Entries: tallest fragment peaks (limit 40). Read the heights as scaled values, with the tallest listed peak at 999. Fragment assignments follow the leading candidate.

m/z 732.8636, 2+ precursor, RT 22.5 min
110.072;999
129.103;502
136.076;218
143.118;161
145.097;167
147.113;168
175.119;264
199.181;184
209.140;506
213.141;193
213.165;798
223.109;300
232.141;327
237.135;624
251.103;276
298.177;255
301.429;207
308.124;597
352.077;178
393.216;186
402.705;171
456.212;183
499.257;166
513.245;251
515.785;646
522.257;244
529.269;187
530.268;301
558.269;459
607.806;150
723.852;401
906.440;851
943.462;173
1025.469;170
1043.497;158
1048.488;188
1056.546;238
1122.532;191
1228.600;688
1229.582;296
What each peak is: 175.119 is y1, 232.141 is y2, 943.462 is y10, 1056.546 is y11, 1228.600 is y13, 237.135 is b2, 209.140 is a2, 723.852 is precursor-H2O++, 110.072 is Imm-H
Candidate: HVGDLGNISAGPDGR
How sure: 90%
Chemical formula: C60H97N21O22; Theoretical neutral mass: 1463.7117 Da; Matched intensity: 32%; Cleavages seen: 5 of 14; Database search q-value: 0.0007

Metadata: Species: Danio rerio. Label-free proteomics of the zebrafish gastrointestinal tract to identify proteins underlying sexual dimorphism in digestion, absorption and drug metabolism. Experimental condition: material: gastrointestinal tract. Proteins were subjected to digestion with trypsin. Instrument: Q Exactive HF, HCD.